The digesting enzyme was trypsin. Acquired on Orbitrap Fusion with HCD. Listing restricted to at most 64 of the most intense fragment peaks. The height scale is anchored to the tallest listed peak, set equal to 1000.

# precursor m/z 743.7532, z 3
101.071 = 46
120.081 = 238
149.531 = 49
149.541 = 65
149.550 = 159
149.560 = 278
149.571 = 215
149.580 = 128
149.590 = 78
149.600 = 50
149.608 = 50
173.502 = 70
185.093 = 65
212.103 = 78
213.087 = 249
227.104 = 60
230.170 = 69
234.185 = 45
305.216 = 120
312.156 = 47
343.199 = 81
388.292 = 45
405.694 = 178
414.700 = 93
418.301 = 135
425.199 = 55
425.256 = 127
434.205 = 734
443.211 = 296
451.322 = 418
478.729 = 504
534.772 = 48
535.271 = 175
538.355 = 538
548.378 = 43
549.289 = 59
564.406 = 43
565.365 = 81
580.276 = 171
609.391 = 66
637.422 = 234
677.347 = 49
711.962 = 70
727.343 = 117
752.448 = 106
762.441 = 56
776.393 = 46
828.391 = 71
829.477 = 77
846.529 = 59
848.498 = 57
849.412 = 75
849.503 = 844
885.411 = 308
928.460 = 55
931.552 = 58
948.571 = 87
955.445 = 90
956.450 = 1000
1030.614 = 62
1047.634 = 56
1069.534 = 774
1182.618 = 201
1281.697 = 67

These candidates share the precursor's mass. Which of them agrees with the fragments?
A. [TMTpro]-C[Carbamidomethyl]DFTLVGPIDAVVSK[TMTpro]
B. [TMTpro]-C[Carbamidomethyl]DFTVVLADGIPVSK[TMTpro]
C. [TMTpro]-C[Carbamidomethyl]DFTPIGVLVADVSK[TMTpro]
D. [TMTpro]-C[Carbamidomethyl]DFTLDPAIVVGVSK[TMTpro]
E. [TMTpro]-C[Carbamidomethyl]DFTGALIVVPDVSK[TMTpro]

Chosen: E ([TMTpro]-C[Carbamidomethyl]DFTGALIVVPDVSK[TMTpro]).

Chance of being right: 99%
Peaks accounted for: 956.450 = b6; 849.503 = y5; 1069.534 = b7; 538.355 = y2; 451.322 = y1; 885.411 = b5; 213.087 = internal-PD; 120.081 = immonium F; 637.422 = y3; 1182.618 = b8; 580.276 = b2; 425.256 = y5 2+; 305.216 = whole tag; 727.343 = b3; 752.448 = y4; 948.571 = y6; 343.199 = internal-TGAL; 828.391 = b4; 1281.697 = b9; 185.093 = internal-PD-CO; 1030.614 = y7-NH3; 931.552 = y6-NH3; 1047.634 = y7; 928.460 = a6; 312.156 = internal-VPD